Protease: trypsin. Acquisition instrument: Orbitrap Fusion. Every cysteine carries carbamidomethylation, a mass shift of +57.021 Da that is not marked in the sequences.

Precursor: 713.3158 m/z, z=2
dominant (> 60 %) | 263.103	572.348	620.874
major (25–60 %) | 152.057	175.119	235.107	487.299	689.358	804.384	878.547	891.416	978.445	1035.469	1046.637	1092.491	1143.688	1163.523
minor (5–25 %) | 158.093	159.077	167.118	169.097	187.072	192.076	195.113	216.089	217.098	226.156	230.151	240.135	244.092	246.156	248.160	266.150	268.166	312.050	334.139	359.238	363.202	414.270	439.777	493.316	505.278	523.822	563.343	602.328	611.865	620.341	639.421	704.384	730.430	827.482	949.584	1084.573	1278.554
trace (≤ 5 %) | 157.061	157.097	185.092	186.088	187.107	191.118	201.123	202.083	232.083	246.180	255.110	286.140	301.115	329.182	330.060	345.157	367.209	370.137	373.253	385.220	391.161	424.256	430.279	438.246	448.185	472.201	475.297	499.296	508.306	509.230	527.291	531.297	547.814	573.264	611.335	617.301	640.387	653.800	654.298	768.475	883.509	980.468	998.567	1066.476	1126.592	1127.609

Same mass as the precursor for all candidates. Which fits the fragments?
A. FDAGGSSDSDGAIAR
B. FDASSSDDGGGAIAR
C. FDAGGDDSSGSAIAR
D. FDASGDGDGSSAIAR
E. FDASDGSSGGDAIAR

The answer is FDAGGSSDSDGAIAR, option A. Count the b and y ions that match: 18 for A, 10 for B, 13 for C, 9 for D and 10 for E.

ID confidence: confident
Fragment assignments: {"158.093": "y_1-NH3", "159.077": "int(DA-CO)", "175.119": "y_1", "186.088": "int(AGG)", "187.072": "int(DA)", "202.083": "int(GGS)", "235.107": "a_2", "244.092": "int(DAG)", "246.156": "y_2", "263.103": "b_2", "301.115": "int(DAGG)", "334.139": "b_3", "359.238": "y_3", "391.161": "b_4", "430.279": "y_4", "448.185": "b_5", "487.299": "y_5", "509.230": "y_11-H2O++", "573.264": "y_13-H2O++", "602.328": "y_6", "689.358": "y_7", "804.384": "y_8", "891.416": "y_9", "978.445": "y_10", "1035.469": "y_11", "1092.491": "y_12", "1163.523": "y_13", "1278.554": "y_14"}
Apparently also in the isolation window: VSPPPAPAAPKPAVK, charge 2, m/z 713.92; its peaks: b_2 187.107, y_2 246.180, y_4 414.270, y_6 639.421, y_9 878.547, y_10 949.584, y_11 1046.637, y_12 1143.688